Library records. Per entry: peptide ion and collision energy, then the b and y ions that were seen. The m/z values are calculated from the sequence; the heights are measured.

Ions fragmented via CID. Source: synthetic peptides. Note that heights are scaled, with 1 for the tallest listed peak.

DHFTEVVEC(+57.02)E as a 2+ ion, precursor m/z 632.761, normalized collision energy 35
MZ 828.3887 INT 1.000 (b7)
MZ 957.4312 INT 0.650 (b8)
MZ 559.2346 INT 0.600 (b9++)
MZ 729.3203 INT 0.550 (b6)
MZ 536.2021 INT 0.450 (y4)
MZ 308.0911 INT 0.410 (y2)
MZ 437.1337 INT 0.400 (y3)
MZ 1117.4619 INT 0.320 (b9)
MZ 479.2193 INT 0.100 (b8++)
MZ 253.0931 INT 0.070 (b2)
MZ 400.1616 INT 0.060 (b3)
MZ 501.2092 INT 0.060 (b4)
MZ 575.2477 INT 0.060 (y9++)
MZ 764.3131 INT 0.050 (y6)
MZ 414.6980 INT 0.030 (b7++)
MZ 1012.4292 INT 0.020 (y8)
MZ 865.3608 INT 0.010 (y7)

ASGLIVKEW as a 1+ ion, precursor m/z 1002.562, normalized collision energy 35
MZ 798.4720 INT 1.000 (b8)
MZ 462.2347 INT 0.240 (y3)
MZ 541.3344 INT 0.210 (b6)
MZ 561.3031 INT 0.200 (y4)
MZ 442.2660 INT 0.120 (b5)
MZ 669.4294 INT 0.090 (b7)
MZ 674.3872 INT 0.060 (y5)
MZ 844.4927 INT 0.060 (y7)
MZ 329.1819 INT 0.030 (b4)
MZ 334.1397 INT 0.010 (y2)
MZ 787.4713 INT 0.010 (y6)

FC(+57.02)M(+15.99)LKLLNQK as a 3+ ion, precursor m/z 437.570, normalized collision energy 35
MZ 502.2984 INT 1.000 (y4)
MZ 582.3174 INT 0.860 (y9++)
MZ 428.7844 INT 0.850 (y7++)
MZ 582.7988 INT 0.460 (b9++)
MZ 568.2258 INT 0.390 (b4)
MZ 308.1064 INT 0.230 (b2)
MZ 518.7695 INT 0.180 (b8++)
MZ 743.4774 INT 0.100 (y6)
MZ 372.2423 INT 0.090 (y6++)
MZ 147.1128 INT 0.080 (y1)
MZ 389.2143 INT 0.070 (y3)
MZ 405.2061 INT 0.070 (b6++)
MZ 455.1418 INT 0.070 (b3)
MZ 615.3824 INT 0.070 (y5)
MZ 275.1714 INT 0.050 (y2)
MZ 461.7481 INT 0.040 (b7++)
MZ 856.5615 INT 0.010 (y7)

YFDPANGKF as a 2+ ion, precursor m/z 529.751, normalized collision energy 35
MZ 748.3624 INT 1.000 (y7)
MZ 633.3355 INT 0.770 (y6)
MZ 426.1660 INT 0.480 (b3)
MZ 311.1390 INT 0.310 (b2)
MZ 893.4152 INT 0.100 (b8)
MZ 895.4308 INT 0.060 (y8)
MZ 465.2456 INT 0.050 (y4)
MZ 708.2988 INT 0.050 (b6)
MZ 351.2027 INT 0.040 (y3)
MZ 447.2112 INT 0.040 (b8++)
MZ 594.2559 INT 0.040 (b5)
MZ 166.0863 INT 0.030 (y1)
MZ 374.6848 INT 0.030 (y7++)
MZ 448.2191 INT 0.030 (y8++)
MZ 765.3203 INT 0.020 (b7)
MZ 294.1812 INT 0.010 (y2)
MZ 536.2827 INT 0.010 (y5)

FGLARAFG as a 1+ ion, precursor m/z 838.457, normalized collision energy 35
MZ 545.3195 INT 1.000 (b5)
MZ 763.4250 INT 0.410 (b7)
MZ 616.3566 INT 0.210 (b6)
MZ 318.1812 INT 0.150 (b3)
MZ 389.2183 INT 0.150 (b4)
MZ 634.3671 INT 0.100 (y6)
MZ 521.2831 INT 0.080 (y5)
MZ 450.2459 INT 0.070 (y4)
MZ 691.3886 INT 0.070 (y7)

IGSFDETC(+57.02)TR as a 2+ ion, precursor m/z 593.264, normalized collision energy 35
MZ 781.3145 INT 1.000 (y6)
MZ 537.2449 INT 0.810 (y4)
MZ 666.2875 INT 0.640 (y5)
MZ 1072.4364 INT 0.300 (y9)
MZ 436.1973 INT 0.280 (y3)
MZ 928.3829 INT 0.280 (y7)
MZ 1015.4149 INT 0.250 (y8)
MZ 508.2111 INT 0.240 (y8++)
MZ 520.2402 INT 0.210 (b5)
MZ 258.1448 INT 0.100 (b3)
MZ 464.6951 INT 0.100 (y7++)
MZ 276.1666 INT 0.080 (y2)
MZ 649.2828 INT 0.060 (b6)
MZ 405.2133 INT 0.040 (b4)
MZ 750.3304 INT 0.030 (b7)
MZ 910.3611 INT 0.030 (b8)
MZ 171.1128 INT 0.020 (b2)
MZ 175.1190 INT 0.020 (y1)
MZ 333.6474 INT 0.010 (y5++)
MZ 1011.4088 INT 0.010 (b9)

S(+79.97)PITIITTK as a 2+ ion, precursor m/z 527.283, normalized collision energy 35
MZ 676.4240 INT 1.000 (y6)
MZ 378.1425 INT 0.490 (b3)
MZ 575.3763 INT 0.460 (y5)
MZ 349.2082 INT 0.420 (y3)
MZ 462.2922 INT 0.330 (y4)
MZ 789.5081 INT 0.220 (y7)
MZ 443.7840 INT 0.150 (y8++)
MZ 705.3583 INT 0.150 (b6)
MZ 395.2577 INT 0.120 (y7++)
MZ 265.0584 INT 0.100 (b2)
MZ 338.7156 INT 0.090 (y6++)
MZ 592.2742 INT 0.050 (b5)
MZ 806.4059 INT 0.040 (b7)
MZ 907.4536 INT 0.040 (b8)
MZ 248.1605 INT 0.030 (y2)
MZ 288.1918 INT 0.020 (y5++)

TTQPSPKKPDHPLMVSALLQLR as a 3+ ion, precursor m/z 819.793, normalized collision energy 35
MZ 1064.1090 INT 1.000 (y19++)
MZ 800.4988 INT 0.631 (y7)
MZ 746.9189 INT 0.595 (y13++)
MZ 899.5673 INT 0.560 (y8)
MZ 1030.6078 INT 0.405 (y9)
MZ 620.8759 INT 0.357 (y11++)
MZ 795.4453 INT 0.322 (y14++)
MZ 779.9059 INT 0.310 (b14++)
MZ 1240.7446 INT 0.298 (y11)
MZ 713.4669 INT 0.274 (y6)
MZ 972.0666 INT 0.274 (y17++)
MZ 1080.5684 INT 0.274 (b10)
MZ 609.3173 INT 0.238 (b11++)
MZ 1217.6273 INT 0.238 (b11)
MZ 714.3857 INT 0.226 (b13++)
MZ 965.5414 INT 0.214 (b9)
MZ 689.4054 INT 0.202 (y12++)
MZ 642.4297 INT 0.190 (y5)
MZ 740.3937 INT 0.179 (b7)
MZ 908.4747 INT 0.167 (b17++)
MZ 529.3456 INT 0.155 (y4)
MZ 1021.5588 INT 0.155 (b19++)
MZ 829.4402 INT 0.143 (b15++)
MZ 859.4927 INT 0.143 (y15++)
MZ 872.9562 INT 0.143 (b16++)
MZ 1128.1383 INT 0.143 (y20++)
MZ 1143.6918 INT 0.143 (y10)
MZ 657.8437 INT 0.107 (b12++)
MZ 1015.5826 INT 0.107 (y18++)
MZ 1142.1301 INT 0.107 (b21++)
MZ 868.4887 INT 0.095 (b8)
MZ 612.2988 INT 0.083 (b6)
MZ 923.5402 INT 0.083 (y16++)
MZ 416.2616 INT 0.071 (y3)
MZ 540.7878 INT 0.071 (b10++)
MZ 1377.8035 INT 0.071 (y12)
MZ 1492.8304 INT 0.071 (y13)
MZ 515.2460 INT 0.060 (b5)
MZ 1085.5881 INT 0.060 (b20++)
MZ 288.2030 INT 0.048 (y2)
MZ 428.2140 INT 0.048 (b4)
MZ 357.2371 INT 0.036 (y6++)
MZ 400.7531 INT 0.036 (y7++)
MZ 434.7480 INT 0.036 (b8++)
MZ 331.1612 INT 0.024 (b3)
MZ 370.7005 INT 0.024 (b7++)
MZ 483.2744 INT 0.024 (b9++)
MZ 572.3495 INT 0.024 (y10++)
MZ 1178.6621 INT 0.024 (y21++)
MZ 1589.8832 INT 0.024 (y14)

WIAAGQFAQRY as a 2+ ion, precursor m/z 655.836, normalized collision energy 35
MZ 1011.5007 INT 1.000 (y9)
MZ 565.2987 INT 0.430 (b10++)
MZ 869.4265 INT 0.390 (y7)
MZ 940.4636 INT 0.340 (y8)
MZ 627.3250 INT 0.260 (b6)
MZ 845.4304 INT 0.250 (b8)
MZ 300.1707 INT 0.200 (b2)
MZ 684.3464 INT 0.200 (y5)
MZ 537.2780 INT 0.180 (y4)
MZ 371.2078 INT 0.150 (b3)
MZ 466.2408 INT 0.130 (y3)
MZ 338.1823 INT 0.120 (y2)
MZ 812.4050 INT 0.110 (y6)
MZ 506.2540 INT 0.100 (y9++)
MZ 774.3933 INT 0.100 (b7)
MZ 442.2449 INT 0.090 (b4)
MZ 973.4890 INT 0.090 (b9)
MZ 499.2664 INT 0.040 (b5)
MZ 562.7960 INT 0.030 (y10++)
MZ 1124.5847 INT 0.030 (y10)
MZ 1129.5901 INT 0.030 (b10)
MZ 342.6768 INT 0.010 (y5++)
MZ 470.7354 INT 0.010 (y8++)

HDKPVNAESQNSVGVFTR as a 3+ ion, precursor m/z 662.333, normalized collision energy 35
MZ 579.3250 INT 1.000 (y5)
MZ 678.3933 INT 0.450 (y6)
MZ 879.4683 INT 0.450 (y8)
MZ 423.2350 INT 0.430 (y3)
MZ 703.8366 INT 0.360 (b13++)
MZ 765.4254 INT 0.350 (y7)
MZ 654.3024 INT 0.320 (b12++)
MZ 553.7649 INT 0.260 (b10++)
MZ 781.8815 INT 0.260 (b15++)
MZ 610.7864 INT 0.230 (b11++)
MZ 732.3473 INT 0.180 (b14++)
MZ 446.2196 INT 0.170 (b8++)
MZ 1094.5588 INT 0.170 (y10)
MZ 522.3035 INT 0.130 (y4)
MZ 891.4319 INT 0.130 (b8)
MZ 577.3093 INT 0.120 (b5)
MZ 866.9525 INT 0.120 (y16++)
MZ 1007.5269 INT 0.120 (y9)
MZ 855.4157 INT 0.110 (b16++)
MZ 924.4659 INT 0.090 (y17++)
MZ 253.0931 INT 0.080 (b2)
MZ 489.7356 INT 0.080 (b9++)
MZ 276.1666 INT 0.060 (y2)
MZ 381.1881 INT 0.060 (b3)
MZ 647.8229 INT 0.060 (y12++)
MZ 691.3522 INT 0.060 (b6)
MZ 762.3893 INT 0.060 (b7)
MZ 802.9050 INT 0.050 (y15++)
MZ 978.4639 INT 0.050 (b9)
MZ 547.7831 INT 0.040 (y10++)
MZ 704.8444 INT 0.040 (y13++)
MZ 504.2671 INT 0.030 (y9++)
MZ 905.9396 INT 0.030 (b17++)
MZ 1106.5225 INT 0.030 (b10)
MZ 1223.6014 INT 0.030 (y11)
MZ 289.1583 INT 0.020 (b5++)
MZ 346.1797 INT 0.020 (b6++)
MZ 478.2408 INT 0.020 (b4)
MZ 754.3786 INT 0.020 (y14++)
MZ 339.7003 INT 0.010 (y6++)
MZ 383.2163 INT 0.010 (y7++)
MZ 612.3044 INT 0.010 (y11++)